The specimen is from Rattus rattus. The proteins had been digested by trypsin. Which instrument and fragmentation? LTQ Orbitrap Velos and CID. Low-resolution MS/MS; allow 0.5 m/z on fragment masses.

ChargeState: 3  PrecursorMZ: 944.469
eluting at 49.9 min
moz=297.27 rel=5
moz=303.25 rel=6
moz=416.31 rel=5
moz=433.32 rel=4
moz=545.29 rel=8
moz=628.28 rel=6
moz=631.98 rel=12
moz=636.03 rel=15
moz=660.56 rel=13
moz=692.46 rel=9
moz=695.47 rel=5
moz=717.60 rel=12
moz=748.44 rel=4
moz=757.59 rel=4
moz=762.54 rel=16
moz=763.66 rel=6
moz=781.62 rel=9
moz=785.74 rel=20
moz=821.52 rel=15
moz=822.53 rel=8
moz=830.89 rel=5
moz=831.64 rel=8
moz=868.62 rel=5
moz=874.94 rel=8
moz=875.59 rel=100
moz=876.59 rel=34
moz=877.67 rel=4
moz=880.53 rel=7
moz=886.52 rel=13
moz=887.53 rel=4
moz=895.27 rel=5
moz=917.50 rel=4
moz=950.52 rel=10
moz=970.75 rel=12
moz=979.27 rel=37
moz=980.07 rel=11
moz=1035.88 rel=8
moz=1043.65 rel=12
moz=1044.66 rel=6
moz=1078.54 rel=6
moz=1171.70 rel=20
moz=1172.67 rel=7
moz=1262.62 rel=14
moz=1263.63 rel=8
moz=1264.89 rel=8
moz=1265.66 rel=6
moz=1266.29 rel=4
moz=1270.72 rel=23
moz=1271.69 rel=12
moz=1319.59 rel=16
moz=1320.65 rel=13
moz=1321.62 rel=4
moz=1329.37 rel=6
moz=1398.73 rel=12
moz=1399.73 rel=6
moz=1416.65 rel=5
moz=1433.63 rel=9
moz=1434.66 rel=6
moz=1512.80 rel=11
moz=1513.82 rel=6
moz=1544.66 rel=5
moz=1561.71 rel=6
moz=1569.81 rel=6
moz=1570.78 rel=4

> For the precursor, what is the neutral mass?
Using (m/z − 1.00728) × 3, the mass is 2830.385 Da.

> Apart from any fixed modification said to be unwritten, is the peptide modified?
Yes; an iTRAQ 8-plex tag on the N-terminus and oxidation on M18.

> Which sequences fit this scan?
(itraq8)-QNSQLPAQVQNGPSQEEM(ox)EIQR
Match probability: 99%
Alternative assignments: none found

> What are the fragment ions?
303.25 (y2); 416.31 (y3); 433.32 (b1); 545.29 (y4); 631.98 (y10++); 636.03 (b9++); 660.56 (y11++); 692.46 (y5); 717.60 (y12++); 762.54 (b4); 763.66 (b4 iso1); 781.62 (y13++); 785.74 (b12++); 821.52 (y6); 822.53 (y6 iso1); 830.89 (y14++); 868.62 (b14-H2O++); 875.59 (b5); 876.59 (b5 iso1); 895.27 (y15++); 950.52 (y7); 979.27 (y17++); 1035.88 (y18++); 1043.65 (b7); 1044.66 (b7 iso1); 1078.54 (y8); 1171.70 (b8); 1172.67 (b8 iso1); 1262.62 (y10); 1263.63 (y10 iso1); 1270.72 (b9); 1271.69 (b9 iso1); 1319.59 (y11); 1320.65 (y11 iso1); 1329.37 (b21++); 1398.73 (b10); 1399.73 (b10 iso1); 1416.65 (y12-NH3); 1433.63 (y12); 1434.66 (y12 iso1); 1512.80 (b11); 1513.82 (b11 iso1); 1561.71 (y13); 1569.81 (b12); 1570.78 (b12 iso1)

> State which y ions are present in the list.
y2, y3, y4, y5, y6, y7, y8, y10, y11, y12, y13, y14, y15, y17 and y18.

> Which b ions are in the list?
b1, b4, b5, b7, b8, b9, b10, b11, b12 and b21.